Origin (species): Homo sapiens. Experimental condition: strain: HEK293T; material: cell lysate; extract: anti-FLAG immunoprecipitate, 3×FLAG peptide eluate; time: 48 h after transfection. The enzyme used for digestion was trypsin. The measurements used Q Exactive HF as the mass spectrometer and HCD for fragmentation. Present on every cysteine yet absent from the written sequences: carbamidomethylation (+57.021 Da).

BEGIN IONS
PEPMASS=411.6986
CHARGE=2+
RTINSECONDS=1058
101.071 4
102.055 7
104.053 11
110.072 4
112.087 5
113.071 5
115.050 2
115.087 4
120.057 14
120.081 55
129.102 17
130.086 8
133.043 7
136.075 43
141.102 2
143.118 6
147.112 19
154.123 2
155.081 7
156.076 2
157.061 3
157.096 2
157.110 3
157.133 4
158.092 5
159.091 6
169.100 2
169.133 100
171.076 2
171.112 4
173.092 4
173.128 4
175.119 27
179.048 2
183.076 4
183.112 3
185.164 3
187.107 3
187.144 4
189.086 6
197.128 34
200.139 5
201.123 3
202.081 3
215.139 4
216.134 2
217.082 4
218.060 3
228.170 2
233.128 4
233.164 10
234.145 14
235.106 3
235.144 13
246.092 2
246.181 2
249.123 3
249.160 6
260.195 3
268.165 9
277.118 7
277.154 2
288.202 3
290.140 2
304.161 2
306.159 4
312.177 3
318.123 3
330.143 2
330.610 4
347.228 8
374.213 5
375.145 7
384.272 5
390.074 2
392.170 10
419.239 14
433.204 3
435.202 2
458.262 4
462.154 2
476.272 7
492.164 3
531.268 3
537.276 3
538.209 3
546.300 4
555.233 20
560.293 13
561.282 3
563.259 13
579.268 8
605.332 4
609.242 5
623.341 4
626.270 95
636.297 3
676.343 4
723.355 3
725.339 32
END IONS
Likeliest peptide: PVAYGCR
Assignment confidence: almost certain
Alternative assignments: -
Calculated mass: 821.3854 Da
Precursor error: -3.4 ppm
Backbone bonds with an ion: 5 of 6
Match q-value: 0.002
Protein: 6-phosphofructo-2-kinase/fructose-2,6-bisphosphatase 3 (PFKFB3, Q16875)
Organism: Homo sapiens
Peptide ends: one end was not made by the enzyme
Fragment ions: 169.133 a2, 626.270 y5, 136.075 imm Y, 197.128 b2, 725.339 y6, 175.119 y1, 555.233 y4, 392.170 y3, 268.165 b3, 133.043 imm C(cam), 375.145 y3-NH3, 143.118 VA-CO internal, 112.087 imm R-NH3, 158.092 y1-NH3, 609.242 y5-NH3, 171.112 VA internal, 538.209 y4-NH3, 218.060 GC internal, 318.123 y2-NH3, 235.106 AY internal, 157.110 y1-H2O